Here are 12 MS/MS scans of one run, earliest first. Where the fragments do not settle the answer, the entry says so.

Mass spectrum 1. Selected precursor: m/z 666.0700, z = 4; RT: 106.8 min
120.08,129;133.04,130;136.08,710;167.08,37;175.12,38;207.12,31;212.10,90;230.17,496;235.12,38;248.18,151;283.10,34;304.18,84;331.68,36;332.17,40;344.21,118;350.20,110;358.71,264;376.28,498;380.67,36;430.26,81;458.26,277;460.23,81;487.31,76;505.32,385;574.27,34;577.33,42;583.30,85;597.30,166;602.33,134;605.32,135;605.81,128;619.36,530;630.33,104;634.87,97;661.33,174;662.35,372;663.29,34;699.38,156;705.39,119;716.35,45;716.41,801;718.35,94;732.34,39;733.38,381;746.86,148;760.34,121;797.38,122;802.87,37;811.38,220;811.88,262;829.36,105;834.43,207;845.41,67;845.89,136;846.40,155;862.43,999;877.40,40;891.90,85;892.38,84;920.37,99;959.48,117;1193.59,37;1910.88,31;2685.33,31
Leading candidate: (+229.16)-NNFGAEPPHQNGEC(+57.02)YPNEK(+229.16) via the M+1 peak
Confidence: confident
Peak assignments:
862.43	b6
716.41	y4
136.08	Imm-Y
619.36	y3
376.28	y1
230.17	tag ion
505.32	y2
733.38	b5
662.35	b4
458.26	b2
358.71	y4²⁺
811.88	b13²⁺ isotope
811.38	b13²⁺
834.43	a6
661.33	b10²⁺
597.30	b9²⁺
699.38	y4-NH3
746.86	b12²⁺
605.32	b3
602.33	y3-NH3
133.04	Imm-C(cam)
120.08	Imm-F
705.39	a5
344.21	b1
959.48	b7
350.20	y4-NH3²⁺
718.35	b11²⁺
212.10	int(PN)
430.26	a2
460.23	int(PPHQ)
487.31	y2-H2O
845.41	b6-NH3
716.35	b5-NH3
577.33	a3
332.17	int(PPH)
235.12	int(PH)
802.87	y11²⁺
1193.59	b9
663.29	int(PHQNGE)
574.27	int(PPHQN)
207.12	int(PH-CO)

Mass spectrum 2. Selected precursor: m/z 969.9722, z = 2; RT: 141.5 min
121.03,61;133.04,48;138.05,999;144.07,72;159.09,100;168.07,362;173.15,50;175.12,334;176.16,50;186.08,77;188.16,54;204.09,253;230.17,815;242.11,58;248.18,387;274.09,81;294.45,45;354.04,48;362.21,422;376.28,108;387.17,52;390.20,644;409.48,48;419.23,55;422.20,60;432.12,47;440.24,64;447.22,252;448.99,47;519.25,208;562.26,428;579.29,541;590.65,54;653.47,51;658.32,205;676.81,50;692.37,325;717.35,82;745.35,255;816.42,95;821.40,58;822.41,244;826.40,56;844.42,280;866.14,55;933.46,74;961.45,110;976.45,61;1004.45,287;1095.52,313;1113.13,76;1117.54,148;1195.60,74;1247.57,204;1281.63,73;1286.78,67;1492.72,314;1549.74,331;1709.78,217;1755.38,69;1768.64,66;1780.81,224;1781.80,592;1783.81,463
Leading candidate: unassigned

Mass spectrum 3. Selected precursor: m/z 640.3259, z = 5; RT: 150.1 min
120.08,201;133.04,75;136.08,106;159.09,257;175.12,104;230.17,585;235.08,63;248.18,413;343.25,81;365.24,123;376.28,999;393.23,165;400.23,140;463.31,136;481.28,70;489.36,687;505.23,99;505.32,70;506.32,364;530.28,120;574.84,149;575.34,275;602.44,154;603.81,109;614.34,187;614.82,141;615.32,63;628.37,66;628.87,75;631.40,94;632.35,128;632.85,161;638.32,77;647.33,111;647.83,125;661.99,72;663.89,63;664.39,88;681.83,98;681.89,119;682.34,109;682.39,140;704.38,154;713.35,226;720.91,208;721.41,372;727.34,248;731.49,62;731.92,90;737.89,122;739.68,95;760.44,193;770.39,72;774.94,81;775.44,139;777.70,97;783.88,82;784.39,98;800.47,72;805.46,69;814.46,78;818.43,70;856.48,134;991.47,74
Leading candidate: (+229.16)-C(+57.02)DVDRLAFSC(+57.02)IWEM(+15.99)NHNAEILK(+229.16) via the M+2 peak
Confidence: leaning
Peak assignments:
376.28	y1
489.36	y2
230.17	tag ion
159.09	Imm-W
727.34	b10²⁺
120.08	Imm-F
602.44	y3
647.83	b9²⁺ isotope
530.28	b7²⁺
647.33	b9²⁺
603.81	b8²⁺
505.23	b2
784.39	b11²⁺ isotope
783.88	b11²⁺
638.32	b9-H2O²⁺
133.04	Imm-C(cam)
731.49	y4

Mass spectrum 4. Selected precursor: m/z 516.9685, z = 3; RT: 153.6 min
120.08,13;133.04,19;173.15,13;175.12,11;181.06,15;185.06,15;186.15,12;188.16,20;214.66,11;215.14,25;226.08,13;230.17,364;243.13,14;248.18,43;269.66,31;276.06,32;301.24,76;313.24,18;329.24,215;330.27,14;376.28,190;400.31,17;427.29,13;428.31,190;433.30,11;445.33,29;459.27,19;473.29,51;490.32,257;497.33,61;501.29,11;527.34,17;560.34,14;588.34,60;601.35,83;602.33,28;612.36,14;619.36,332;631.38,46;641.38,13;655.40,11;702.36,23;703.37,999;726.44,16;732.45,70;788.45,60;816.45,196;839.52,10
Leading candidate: (+229.16)-VVC(+57.02)DLIENK(+229.16) via the M+1 peak
Confidence: confident
Peak assignments:
703.37	b4
230.17	tag ion
619.36	y3
490.32	y2
329.24	b1
816.45	b5
376.28	y1
428.31	b2
601.35	y3-H2O
301.24	a1
732.45	y4
788.45	a5
588.34	b3
473.29	y2-NH3
276.06	int(C(+57.02)D)
602.33	y3-NH3
215.14	int(IE-CO)
133.04	Imm-C(cam)
400.31	a2
243.13	int(IE)
560.34	a3

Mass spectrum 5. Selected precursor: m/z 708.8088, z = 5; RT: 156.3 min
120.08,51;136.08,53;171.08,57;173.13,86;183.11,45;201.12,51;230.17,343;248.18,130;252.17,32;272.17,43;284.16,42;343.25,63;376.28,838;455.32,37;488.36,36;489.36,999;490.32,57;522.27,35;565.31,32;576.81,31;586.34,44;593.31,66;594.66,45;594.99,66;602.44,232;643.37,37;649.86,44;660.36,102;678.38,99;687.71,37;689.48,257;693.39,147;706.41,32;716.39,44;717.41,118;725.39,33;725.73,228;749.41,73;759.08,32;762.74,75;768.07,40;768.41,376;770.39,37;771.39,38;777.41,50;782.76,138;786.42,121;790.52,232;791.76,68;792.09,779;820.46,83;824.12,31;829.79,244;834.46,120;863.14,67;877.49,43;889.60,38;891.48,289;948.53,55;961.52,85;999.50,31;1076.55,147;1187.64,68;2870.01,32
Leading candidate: (+229.16)-LFLNEDDK(+229.16)PHNPM(+15.99)VNAGAIVVTSLIK(+229.16) via the M+1 peak
Confidence: leaning
Alternative assignments: (+229.16)-LFLNEDDK(+229.16)PHNP(+15.99)MVNAGAIVVTSLIK(+229.16) via the M+1 peak [doubtful]
Peak assignments for the first candidate:
489.36	y2
376.28	y1
230.17	tag ion
891.48	b11²⁺
689.48	y4
790.52	y5
602.44	y3
1076.55	b7
834.46	b10²⁺
717.41	b8²⁺
173.13	int(VT-CO)
961.52	b6
594.99	b11³⁺ isotope
343.25	b1
490.32	b2
201.12	int(VT)
120.08	Imm-F
594.66	b11³⁺
183.11	int(VT-H2O)
889.60	y6
455.32	int(K(+229.16)P)

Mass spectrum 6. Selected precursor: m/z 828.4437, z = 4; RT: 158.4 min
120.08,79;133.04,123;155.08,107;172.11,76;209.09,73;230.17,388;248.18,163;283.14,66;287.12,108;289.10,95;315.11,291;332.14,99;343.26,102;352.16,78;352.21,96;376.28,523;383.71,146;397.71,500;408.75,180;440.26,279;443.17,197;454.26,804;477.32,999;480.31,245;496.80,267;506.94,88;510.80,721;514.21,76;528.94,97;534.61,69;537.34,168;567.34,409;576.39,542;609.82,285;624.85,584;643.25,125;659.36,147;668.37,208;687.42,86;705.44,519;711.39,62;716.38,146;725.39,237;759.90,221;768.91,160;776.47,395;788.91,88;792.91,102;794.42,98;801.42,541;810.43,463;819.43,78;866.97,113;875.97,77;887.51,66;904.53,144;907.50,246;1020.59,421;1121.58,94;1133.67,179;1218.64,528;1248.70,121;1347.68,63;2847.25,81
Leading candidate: (+229.16)-LHGPC(+57.02)LIIDSNSTILVEPGC(+57.02)QAEVTK(+229.16) via the M+1 peak
Confidence: confident
Peak assignments:
477.32	y2
454.26	b6²⁺
510.80	b7²⁺
624.85	b9²⁺
576.39	y3
1218.64	y9
376.28	y1
705.44	y4
397.71	b5²⁺
810.43	b13-H2O²⁺
1020.59	b7
567.34	b8²⁺
776.47	y5
230.17	tag ion
315.11	int(GPC(+57.02))
609.82	y9²⁺
907.50	b6
480.31	b2
725.39	b11²⁺
759.90	b12-H2O²⁺
668.37	b10²⁺
443.17	int(PGC(+57.02)Q)
1133.67	b8
537.34	b3
768.91	b12²⁺
659.36	b10-H2O²⁺
716.38	b11-H2O²⁺
904.53	y6
643.25	int(PGC(+57.02)QAE)
133.04	Imm-C(cam)
1248.70	b9
866.97	b14-H2O²⁺
155.08	int(GP)
343.26	b1
794.42	b5
289.10	int(C(+57.02)Q)
1121.58	y8
687.42	y4-H2O
819.43	b13²⁺
875.97	b14²⁺
514.21	int(PGC(+57.02)QA)
887.51	y6-NH3
1347.68	y10

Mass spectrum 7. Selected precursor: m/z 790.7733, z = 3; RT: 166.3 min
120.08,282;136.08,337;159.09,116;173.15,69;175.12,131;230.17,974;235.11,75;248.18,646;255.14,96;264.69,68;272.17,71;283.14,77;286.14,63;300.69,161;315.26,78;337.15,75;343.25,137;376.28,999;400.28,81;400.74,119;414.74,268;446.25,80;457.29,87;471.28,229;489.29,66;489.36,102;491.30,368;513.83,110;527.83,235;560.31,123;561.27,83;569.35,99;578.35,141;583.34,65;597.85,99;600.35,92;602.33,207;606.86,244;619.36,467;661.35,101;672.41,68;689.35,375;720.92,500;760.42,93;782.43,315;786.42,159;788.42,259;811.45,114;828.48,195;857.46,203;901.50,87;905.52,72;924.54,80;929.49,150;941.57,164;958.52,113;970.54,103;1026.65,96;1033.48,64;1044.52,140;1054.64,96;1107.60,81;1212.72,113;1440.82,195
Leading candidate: (+229.16)-VRDVELLTGLDFYQDK(+229.16) via the M+1 peak
Confidence: confident
Peak assignments:
376.28	y1
230.17	tag ion
720.92	b11²⁺
619.36	y3
491.30	y2
136.08	Imm-Y
782.43	y4
120.08	Imm-F
414.74	b5²⁺
606.86	b9²⁺
527.83	b7²⁺
471.28	b6²⁺
602.33	y3-NH3
828.48	b5
1440.82	b11
941.57	b6
300.69	b3²⁺
929.49	y5
578.35	b8²⁺
1044.52	y6
811.45	b5-NH3
1212.72	b9
597.85	b9-H2O²⁺
569.35	b8-H2O²⁺
1026.65	a7
1054.64	b7
924.54	b6-NH3
583.34	b3-NH3
286.14	int(GLD)

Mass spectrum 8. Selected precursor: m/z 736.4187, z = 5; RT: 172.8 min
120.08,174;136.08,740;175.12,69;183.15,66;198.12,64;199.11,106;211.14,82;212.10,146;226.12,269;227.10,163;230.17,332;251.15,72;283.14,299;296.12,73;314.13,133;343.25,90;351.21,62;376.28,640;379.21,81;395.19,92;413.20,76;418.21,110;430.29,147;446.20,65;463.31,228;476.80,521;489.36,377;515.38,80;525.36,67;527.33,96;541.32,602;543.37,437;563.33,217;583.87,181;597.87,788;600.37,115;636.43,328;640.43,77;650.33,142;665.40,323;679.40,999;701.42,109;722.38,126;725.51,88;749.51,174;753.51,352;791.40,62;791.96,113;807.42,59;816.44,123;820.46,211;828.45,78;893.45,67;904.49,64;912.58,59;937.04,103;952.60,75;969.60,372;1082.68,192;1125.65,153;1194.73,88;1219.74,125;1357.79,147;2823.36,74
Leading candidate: (+229.16)-HK(+229.16)LDELYPQGYPESVIQHLGYLFLK(+229.16) via the M+3 peak
Confidence: confident
Peak assignments:
679.40	b7²⁺
597.87	b6²⁺
136.08	Imm-Y
376.28	y1
541.32	b5²⁺
476.80	b4²⁺
489.36	y2
969.60	y6
230.17	tag ion
636.43	y3
283.14	int(PQG)
226.12	int(PQ)
820.46	b10²⁺
1082.68	y7
120.08	Imm-F
749.51	y4
227.10	int(PE)
1357.79	b7
314.13	int(PES)
1219.74	y8
791.96	b9²⁺
199.11	int(PE-CO)
937.04	y14²⁺
1194.73	b6
379.21	int(IQH)
413.20	int(PESV)
952.60	b4
296.12	int(PES-H2O)
251.15	int(HL)
446.20	int(YPQG)
198.12	int(PQ-CO)
912.58	y5

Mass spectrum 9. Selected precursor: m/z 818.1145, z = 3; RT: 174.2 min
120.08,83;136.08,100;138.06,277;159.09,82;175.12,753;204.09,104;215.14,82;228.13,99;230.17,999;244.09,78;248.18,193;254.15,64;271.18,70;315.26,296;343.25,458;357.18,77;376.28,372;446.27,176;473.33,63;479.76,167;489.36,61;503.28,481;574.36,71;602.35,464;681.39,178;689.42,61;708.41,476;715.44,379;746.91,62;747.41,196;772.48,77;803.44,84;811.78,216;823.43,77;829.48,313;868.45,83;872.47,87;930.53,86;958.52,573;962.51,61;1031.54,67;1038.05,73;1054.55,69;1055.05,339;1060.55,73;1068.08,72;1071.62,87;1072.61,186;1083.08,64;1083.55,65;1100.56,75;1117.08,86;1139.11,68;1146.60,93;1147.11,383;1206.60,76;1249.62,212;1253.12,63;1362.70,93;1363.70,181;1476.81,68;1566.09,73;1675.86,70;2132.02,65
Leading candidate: (+229.16)-LC(+57.02)VLNEILGTERDYVGTLR via the M+2 peak
Confidence: confident
Peak assignments:
230.17	tag ion
175.12	y1
958.52	b6
503.28	b2
708.41	y6
602.35	b3
343.25	b1
715.44	b4
1055.05	y18²⁺ isotope
829.48	b5
315.26	a1
1249.62	y11-NH3
747.41	y13²⁺ isotope
1363.70	y12-NH3 isotope
446.27	y4
136.08	Imm-Y
228.13	int(LN)
1362.70	y12-NH3
1071.62	b7
930.53	a6
868.45	y15²⁺
215.14	int(TL)
244.09	int(NE)
823.43	y7
357.18	int(LNE)
574.36	a3
271.18	y2-NH3
1054.55	y18²⁺
1031.54	b16²⁺
746.91	y13²⁺
962.51	y8-NH3

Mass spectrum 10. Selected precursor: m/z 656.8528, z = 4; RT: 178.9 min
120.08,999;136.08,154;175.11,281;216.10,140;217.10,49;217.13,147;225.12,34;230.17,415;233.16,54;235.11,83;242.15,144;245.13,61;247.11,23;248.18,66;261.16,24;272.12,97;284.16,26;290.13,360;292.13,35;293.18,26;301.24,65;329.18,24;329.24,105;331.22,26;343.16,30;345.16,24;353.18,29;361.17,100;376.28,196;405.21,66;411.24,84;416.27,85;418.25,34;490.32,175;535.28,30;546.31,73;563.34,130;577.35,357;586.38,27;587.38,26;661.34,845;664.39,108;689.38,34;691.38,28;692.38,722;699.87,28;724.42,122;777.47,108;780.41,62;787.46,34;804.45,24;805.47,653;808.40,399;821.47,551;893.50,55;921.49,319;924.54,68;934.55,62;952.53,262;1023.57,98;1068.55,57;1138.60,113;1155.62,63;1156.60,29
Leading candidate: (+229.16)-TSQDFLFSQLQ(+0.98)YLPFSNK(+229.16) via the M+2 peak
Confidence: tentative
Alternative assignments: (+229.16)-TSQDFLFSQ(+0.98)LQYLPFSNK(+229.16) via the M+2 peak [tentative]; (+229.16)-TSQDFLFSQLQYLPFSNK(+229.16) via the M+3 peak [doubtful]
Peak assignments for the first candidate:
120.08	Imm-F
661.34	b4
821.47	y5
230.17	tag ion
808.40	b5
577.35	y3
921.49	b6
376.28	y1
490.32	y2
136.08	Imm-Y
217.13	int(PF-CO)
242.15	int(QL)
216.10	int(SQ)
724.42	y4
411.24	y5²⁺
235.11	int(FS)
546.31	b3
934.55	y6
780.41	a5
245.13	int(PF)
1068.55	b7
893.50	a6
233.16	int(FL-CO)
217.10	int(FS-H2O)
418.25	b2
331.22	b1
804.45	y5-NH3
261.16	int(FL)
329.18	int(SQL)

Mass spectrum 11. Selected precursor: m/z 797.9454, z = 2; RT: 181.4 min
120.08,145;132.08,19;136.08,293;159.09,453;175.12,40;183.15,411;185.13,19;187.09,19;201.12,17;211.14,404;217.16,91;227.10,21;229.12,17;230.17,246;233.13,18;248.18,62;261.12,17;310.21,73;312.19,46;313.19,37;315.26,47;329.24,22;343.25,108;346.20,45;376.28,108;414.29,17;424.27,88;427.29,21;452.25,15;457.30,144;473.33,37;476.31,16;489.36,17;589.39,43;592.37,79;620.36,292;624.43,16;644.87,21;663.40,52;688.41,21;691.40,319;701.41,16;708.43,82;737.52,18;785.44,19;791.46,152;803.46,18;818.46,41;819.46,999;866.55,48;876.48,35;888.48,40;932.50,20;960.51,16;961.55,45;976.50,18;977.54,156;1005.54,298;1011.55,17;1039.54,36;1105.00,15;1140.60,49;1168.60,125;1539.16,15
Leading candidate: (+229.16)-LNYAQWYPIVV
Confidence: confident
Peak assignments:
819.46	b5
159.09	Imm-W
183.15	int(PI-CO)
211.14	int(PI)
691.40	b4
1005.54	b6
136.08	Imm-Y
620.36	b3
230.17	tag ion
977.54	a6
791.46	a5
457.30	b2
1168.60	b7
343.25	b1
217.16	y2
592.37	a3
310.21	int(PIV)
663.40	a4
1140.60	a7
315.26	a1
427.29	y4
233.13	int(YP-CO)
261.12	int(YP)

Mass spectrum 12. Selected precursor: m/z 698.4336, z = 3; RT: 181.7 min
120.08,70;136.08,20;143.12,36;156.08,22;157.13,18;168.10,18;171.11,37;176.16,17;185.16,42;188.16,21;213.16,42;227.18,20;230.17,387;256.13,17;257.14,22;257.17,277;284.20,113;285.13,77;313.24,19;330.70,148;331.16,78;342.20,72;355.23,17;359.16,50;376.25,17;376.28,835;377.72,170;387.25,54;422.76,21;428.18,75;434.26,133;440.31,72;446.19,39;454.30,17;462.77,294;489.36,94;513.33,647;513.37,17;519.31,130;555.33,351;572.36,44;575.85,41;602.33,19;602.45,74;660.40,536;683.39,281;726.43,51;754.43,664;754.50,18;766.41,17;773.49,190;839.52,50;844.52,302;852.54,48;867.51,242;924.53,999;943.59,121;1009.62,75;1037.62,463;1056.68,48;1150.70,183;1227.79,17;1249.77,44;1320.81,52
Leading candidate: (+229.16)-PLDQAIGLLVAIFHK(+229.16)
Confidence: confident
Peak assignments:
924.53	b7
376.28	y1
754.43	b5
513.33	y2
660.40	y3
1037.62	b8
230.17	tag ion
555.33	b3
844.52	y5
683.39	b4
257.17	y2²⁺
867.51	b6
773.49	y4
1150.70	b9
330.70	y3²⁺
943.59	y6
284.20	int(IGL)
285.13	int(FH)
1009.62	a8
440.31	b2
120.08	Imm-F
387.25	y4²⁺
1320.81	b11
726.43	a5
839.52	a6
1056.68	y7
1249.77	b10
213.16	int(LV)
185.16	int(LV-CO)
171.11	int(IG)
143.12	int(IG-CO)
257.14	int(FH-CO)
422.76	y5²⁺
227.18	int(LL)
355.23	int(AIGL)

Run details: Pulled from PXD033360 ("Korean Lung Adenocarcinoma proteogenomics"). The analysed material came from Homo sapiens. Conditions of this sample: material: lung tissue; clinical group: never-smoker lung adenocarcinoma without EGFR or ALK alteration; extract: tryptic peptides, high-pH reversed-phase fraction, global proteome; fraction: 22. Digestion protease: trypsin. Precursors were fragmented using HCD; instrument: Q Exactive.